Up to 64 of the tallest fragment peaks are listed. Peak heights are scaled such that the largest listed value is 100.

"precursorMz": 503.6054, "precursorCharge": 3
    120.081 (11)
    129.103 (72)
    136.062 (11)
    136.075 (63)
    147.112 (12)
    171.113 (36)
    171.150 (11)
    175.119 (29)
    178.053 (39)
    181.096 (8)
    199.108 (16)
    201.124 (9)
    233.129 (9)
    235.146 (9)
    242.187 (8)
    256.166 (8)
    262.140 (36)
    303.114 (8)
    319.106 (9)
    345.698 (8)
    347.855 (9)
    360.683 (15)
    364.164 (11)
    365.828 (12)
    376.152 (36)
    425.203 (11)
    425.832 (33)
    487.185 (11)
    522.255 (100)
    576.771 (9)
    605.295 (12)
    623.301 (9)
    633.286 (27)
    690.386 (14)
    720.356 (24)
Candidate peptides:
1) LKVYEGVPTPYDK: high
Modifications: none
Chemical formula: C71H109N15O21
Calculated mass: 1507.7922 Da
Matched intensity: 64%
Bond coverage: 8 of 12
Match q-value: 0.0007
Precursor neutral mass: 1507.794 Da
Order not fixed by the main ion series: L1-K2, V3-G6
Marked peaks: 129.103 is y1-H2O | 136.075 is Imm-Y | 147.112 is y1 | 171.113 is int(PT-CO) | 181.096 is int(PT-H2O) | 199.108 is int(PT) | 242.187 is b2 | 262.140 is y2 | 345.698 is b6²⁺ | 360.683 is y6²⁺ | 376.152 is int(PYD) | 425.203 is y3 | 522.255 is y4 | 605.295 is y5-H2O | 623.301 is y5 | 690.386 is b6 | 720.356 is y6

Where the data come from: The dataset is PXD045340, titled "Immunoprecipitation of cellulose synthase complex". The biological source of the sample is Arabidopsis thaliana. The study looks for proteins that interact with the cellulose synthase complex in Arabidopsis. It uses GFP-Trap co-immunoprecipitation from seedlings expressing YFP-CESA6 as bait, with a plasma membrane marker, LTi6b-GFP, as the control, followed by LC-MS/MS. Conditions of this sample: material: seedlings; genotype: expressing LTi6b-GFP; treatment: control bait LTi6b-GFP; time: 10 days old; extract: GFP-Trap immunoprecipitation, on-bead trypsin digest. Protein digestion was performed with trypsin. Fragment spectra were generated by HCD and measured on Q Exactive.